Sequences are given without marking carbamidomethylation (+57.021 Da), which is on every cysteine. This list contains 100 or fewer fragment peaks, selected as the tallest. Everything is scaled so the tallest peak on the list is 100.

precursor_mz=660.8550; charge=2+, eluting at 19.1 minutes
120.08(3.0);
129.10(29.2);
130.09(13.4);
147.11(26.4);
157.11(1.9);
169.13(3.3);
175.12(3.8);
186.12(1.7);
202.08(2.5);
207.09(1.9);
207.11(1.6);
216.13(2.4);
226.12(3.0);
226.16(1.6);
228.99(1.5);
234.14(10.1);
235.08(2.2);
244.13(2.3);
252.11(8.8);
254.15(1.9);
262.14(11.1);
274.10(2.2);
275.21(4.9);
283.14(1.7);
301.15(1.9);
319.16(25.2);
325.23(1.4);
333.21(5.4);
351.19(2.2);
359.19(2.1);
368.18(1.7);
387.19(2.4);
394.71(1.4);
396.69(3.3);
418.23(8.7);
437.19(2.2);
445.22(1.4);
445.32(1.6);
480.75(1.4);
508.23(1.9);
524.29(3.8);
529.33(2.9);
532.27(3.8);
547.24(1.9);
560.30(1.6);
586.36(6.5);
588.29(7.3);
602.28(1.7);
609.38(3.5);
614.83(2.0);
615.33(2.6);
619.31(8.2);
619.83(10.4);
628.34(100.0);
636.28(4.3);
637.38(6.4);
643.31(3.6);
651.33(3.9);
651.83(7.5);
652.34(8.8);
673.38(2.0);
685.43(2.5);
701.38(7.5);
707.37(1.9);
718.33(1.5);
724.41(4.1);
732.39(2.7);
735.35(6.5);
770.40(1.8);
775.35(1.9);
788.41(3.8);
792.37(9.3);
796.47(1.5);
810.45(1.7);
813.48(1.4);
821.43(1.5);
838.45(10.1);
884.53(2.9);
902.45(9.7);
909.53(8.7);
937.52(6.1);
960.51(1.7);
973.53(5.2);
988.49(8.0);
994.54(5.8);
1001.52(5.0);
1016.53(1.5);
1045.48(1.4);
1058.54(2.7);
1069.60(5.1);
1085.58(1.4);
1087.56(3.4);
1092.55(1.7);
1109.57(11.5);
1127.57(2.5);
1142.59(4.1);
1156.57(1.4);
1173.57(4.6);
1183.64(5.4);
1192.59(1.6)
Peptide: HNGQAQVGPVVSK - 99%
PTMs: none
Chemical formula: C56H93N19O18
Precursor error: +0.6 ppm
Explained intensity: 32%
Bond coverage: 11 of 12
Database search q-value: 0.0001
Order taken from the database: G3-Q4
Annotated peaks: 147.11 is y1, 234.14 is y2, 333.21 is y3, 529.33 is y5, 586.36 is y6, 813.48 is y8, 884.53 is y9, 1069.60 is y11, 1183.64 is y12, 252.11 is b2, 437.19 is b4, 508.23 is b5, 636.28 is b6, 735.35 is b7, 368.18 is b7^2, 792.37 is b8, 396.69 is b8^2, 445.22 is b9^2, 988.49 is b10, 1087.56 is b11, 129.10 is y1-18, 130.09 is y1-17, 216.13 is y2-18, 235.08 is b2-17, 718.33 is b7-17, 775.35 is b8-17, 960.51 is a10, 652.34 is prec-17^2, 254.15 is internal VGP

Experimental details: Sample details: organism: Metallosphaera javensis; material: whole cells; treatment: none (host monoculture). Digestion enzyme: trypsin. Spectra were recorded on Orbitrap Exploris 480 using HCD fragmentation.